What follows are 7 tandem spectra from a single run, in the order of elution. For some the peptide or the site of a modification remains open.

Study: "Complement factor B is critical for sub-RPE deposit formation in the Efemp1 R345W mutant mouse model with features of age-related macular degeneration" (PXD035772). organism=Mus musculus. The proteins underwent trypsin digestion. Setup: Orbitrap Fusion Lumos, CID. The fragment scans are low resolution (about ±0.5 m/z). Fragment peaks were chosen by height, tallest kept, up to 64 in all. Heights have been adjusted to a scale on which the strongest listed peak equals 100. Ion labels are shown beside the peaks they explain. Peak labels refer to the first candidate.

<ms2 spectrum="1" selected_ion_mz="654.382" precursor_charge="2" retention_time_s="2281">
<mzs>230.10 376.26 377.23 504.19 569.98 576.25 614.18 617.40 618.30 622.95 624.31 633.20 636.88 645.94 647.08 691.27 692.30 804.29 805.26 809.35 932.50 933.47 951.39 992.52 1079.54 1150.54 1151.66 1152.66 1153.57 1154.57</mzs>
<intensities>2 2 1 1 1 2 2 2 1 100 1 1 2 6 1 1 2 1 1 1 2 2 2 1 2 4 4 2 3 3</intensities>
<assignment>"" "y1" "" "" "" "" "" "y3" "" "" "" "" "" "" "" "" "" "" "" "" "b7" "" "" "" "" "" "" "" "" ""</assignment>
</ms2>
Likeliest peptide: [+229.1629]-SGSTEIQK[+229.1629] - good
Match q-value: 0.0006
Source protein: Plakophilin-1 (Pkp1, P97350)
Organism: Mus musculus

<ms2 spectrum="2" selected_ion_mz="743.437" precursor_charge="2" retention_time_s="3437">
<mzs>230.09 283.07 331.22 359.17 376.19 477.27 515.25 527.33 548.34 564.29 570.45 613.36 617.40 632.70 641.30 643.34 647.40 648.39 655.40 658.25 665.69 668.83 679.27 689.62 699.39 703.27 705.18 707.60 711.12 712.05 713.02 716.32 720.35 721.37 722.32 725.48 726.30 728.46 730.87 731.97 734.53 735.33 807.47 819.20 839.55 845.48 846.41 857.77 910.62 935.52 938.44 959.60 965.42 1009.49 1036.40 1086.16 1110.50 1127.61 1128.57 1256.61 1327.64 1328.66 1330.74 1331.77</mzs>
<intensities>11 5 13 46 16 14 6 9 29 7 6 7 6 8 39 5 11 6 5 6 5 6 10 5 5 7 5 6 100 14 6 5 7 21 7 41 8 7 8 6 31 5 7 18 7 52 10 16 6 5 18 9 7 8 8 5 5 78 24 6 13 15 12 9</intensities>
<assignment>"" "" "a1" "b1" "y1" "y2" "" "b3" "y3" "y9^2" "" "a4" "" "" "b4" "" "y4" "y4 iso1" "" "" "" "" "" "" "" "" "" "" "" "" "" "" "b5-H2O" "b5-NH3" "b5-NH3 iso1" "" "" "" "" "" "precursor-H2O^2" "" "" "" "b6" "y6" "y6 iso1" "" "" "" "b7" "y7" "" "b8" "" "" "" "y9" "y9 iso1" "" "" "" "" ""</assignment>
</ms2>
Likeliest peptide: [+229.1629]-EPANPTVATK[+229.1629] - firm
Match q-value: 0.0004
Source protein: Cyclin-dependent kinase 7 (Cdk7, Q03147)
Organism: Mus musculus

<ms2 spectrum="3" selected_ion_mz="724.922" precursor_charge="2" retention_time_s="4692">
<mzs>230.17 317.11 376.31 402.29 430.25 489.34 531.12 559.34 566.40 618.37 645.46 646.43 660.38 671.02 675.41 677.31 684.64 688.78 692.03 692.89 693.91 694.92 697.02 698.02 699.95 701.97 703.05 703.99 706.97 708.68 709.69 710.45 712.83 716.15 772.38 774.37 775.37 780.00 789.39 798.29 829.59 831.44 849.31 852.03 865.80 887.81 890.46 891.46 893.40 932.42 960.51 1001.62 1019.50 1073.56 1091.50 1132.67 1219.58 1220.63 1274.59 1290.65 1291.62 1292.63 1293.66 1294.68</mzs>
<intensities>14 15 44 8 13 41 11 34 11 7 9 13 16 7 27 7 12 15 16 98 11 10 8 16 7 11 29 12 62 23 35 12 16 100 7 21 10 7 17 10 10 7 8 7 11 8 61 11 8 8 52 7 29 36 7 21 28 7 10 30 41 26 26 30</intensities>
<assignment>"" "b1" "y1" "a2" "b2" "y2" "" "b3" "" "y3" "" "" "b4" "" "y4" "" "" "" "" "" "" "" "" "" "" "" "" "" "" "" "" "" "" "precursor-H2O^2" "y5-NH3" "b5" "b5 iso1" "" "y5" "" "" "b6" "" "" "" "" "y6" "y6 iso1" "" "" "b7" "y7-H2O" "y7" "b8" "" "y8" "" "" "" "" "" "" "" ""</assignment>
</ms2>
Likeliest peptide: [+229.1629]-SLETNGEIK[+229.1629] - firm
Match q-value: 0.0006

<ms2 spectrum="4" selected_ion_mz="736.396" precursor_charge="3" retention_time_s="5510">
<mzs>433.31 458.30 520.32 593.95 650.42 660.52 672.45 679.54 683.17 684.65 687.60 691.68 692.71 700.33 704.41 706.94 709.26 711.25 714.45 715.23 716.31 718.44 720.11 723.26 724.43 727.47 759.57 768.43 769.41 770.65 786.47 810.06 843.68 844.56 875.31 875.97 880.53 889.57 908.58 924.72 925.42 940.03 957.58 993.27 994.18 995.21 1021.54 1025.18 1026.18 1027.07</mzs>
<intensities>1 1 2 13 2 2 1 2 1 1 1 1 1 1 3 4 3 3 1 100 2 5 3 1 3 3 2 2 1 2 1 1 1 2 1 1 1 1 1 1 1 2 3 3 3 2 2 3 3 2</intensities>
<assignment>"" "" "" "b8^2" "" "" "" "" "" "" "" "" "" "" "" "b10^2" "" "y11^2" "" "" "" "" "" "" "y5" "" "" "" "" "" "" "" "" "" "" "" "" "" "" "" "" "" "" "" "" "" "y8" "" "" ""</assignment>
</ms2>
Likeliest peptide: [+229.1629]-VEAQEREDILAGM[+15.9949]SGK[+229.1629] - firm
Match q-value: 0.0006
Source protein: DNA topoisomerase 2-beta (Top2b, Q64511)
Organism: Mus musculus

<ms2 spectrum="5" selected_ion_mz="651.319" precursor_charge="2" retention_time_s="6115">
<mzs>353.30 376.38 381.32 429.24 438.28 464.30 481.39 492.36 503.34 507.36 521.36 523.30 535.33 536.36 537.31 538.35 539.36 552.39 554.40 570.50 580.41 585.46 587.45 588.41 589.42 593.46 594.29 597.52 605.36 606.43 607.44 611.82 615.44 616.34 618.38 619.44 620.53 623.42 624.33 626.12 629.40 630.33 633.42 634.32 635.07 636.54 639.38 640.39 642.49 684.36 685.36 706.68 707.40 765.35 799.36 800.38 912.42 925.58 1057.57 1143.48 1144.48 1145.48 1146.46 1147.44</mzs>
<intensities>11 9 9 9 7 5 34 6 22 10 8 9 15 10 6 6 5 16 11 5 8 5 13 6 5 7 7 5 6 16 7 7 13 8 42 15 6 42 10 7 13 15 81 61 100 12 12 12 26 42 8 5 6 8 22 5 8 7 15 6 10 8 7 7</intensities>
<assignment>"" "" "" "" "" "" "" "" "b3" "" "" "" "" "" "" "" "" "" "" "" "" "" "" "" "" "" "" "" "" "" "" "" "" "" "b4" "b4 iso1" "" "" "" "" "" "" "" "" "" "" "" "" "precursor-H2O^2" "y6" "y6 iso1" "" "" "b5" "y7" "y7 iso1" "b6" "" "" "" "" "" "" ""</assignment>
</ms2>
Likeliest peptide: [+229.1629]-SADDFFTGGR - good
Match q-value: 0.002
Source protein: Sodium/iodide cotransporter (Slc5a5, Q99PN0)
Organism: Mus musculus

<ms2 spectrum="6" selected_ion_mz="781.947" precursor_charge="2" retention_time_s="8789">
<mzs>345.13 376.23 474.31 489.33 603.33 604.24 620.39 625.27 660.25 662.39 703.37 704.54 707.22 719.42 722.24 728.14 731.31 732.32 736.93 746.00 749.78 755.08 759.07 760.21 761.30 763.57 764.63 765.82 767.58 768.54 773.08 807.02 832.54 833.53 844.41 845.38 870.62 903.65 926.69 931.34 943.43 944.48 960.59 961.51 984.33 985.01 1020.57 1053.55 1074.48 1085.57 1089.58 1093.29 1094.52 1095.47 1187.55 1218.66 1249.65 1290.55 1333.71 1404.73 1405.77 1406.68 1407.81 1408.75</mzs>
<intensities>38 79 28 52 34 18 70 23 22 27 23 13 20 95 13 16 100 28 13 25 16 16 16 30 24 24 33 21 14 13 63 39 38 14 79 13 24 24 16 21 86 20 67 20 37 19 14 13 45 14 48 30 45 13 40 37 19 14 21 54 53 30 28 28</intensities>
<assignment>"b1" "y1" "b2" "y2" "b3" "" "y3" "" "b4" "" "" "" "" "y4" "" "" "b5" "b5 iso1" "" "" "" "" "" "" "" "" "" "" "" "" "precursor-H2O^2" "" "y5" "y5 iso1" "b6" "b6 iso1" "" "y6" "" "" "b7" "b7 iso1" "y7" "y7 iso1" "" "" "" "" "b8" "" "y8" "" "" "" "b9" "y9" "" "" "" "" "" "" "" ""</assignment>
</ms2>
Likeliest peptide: [+229.1629]-DEEGAIVMLK[+229.1629] - firm
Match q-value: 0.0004
Source protein: Spectrin beta chain, erythrocytic (Sptb, P15508)
Organism: Mus musculus

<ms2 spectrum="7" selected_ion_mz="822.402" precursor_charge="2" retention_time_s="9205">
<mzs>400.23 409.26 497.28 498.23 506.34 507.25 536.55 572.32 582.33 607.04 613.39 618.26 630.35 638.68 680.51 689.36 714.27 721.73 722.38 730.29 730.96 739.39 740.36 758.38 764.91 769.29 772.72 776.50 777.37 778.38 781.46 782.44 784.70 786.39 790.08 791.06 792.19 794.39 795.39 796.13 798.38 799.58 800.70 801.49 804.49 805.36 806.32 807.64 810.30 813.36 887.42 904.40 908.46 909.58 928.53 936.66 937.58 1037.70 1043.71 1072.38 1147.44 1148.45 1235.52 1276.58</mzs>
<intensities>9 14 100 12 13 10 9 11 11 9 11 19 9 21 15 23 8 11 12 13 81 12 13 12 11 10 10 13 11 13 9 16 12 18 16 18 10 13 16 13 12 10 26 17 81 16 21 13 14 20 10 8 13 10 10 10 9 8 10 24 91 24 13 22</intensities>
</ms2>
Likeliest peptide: no peptide assigned